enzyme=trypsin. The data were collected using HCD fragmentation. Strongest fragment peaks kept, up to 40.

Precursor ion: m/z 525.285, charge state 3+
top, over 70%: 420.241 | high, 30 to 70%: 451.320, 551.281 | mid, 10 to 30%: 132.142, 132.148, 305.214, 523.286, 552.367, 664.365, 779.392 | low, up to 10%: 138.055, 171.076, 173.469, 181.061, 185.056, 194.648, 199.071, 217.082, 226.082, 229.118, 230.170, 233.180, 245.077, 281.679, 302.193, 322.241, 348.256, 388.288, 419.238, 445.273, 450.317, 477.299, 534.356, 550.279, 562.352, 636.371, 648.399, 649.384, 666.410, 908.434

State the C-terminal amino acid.
K (lysine).

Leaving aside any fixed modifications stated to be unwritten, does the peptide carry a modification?
Yes, an iTRAQ 8-plex tag on the N-terminus and an iTRAQ 8-plex tag on K8.

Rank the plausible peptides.
[+304.2054]-DMLDENTK[+304.2054]
Confidence: 0.99
Runners-up: nothing close

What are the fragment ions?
[(451.32, "y1"), (552.37, "y2"), (666.41, "y3"), (420.24, "b1"), (551.28, "b2"), (664.37, "b3"), (779.39, "b4"), (908.43, "b5"), (534.36, "y2-H2O"), (648.40, "y3-H2O"), (649.38, "y3-NH3"), (523.29, "a2"), (636.37, "a3"), (217.08, "int. DE-CO"), (229.12, "int. LD"), (245.08, "int. DE"), (305.21, "intact tag")]

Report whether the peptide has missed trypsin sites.
It has none.

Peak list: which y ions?
y1, y2 and y3.

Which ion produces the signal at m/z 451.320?
Identity of m/z 451.320: y1 - the last residue (K), charge 1+.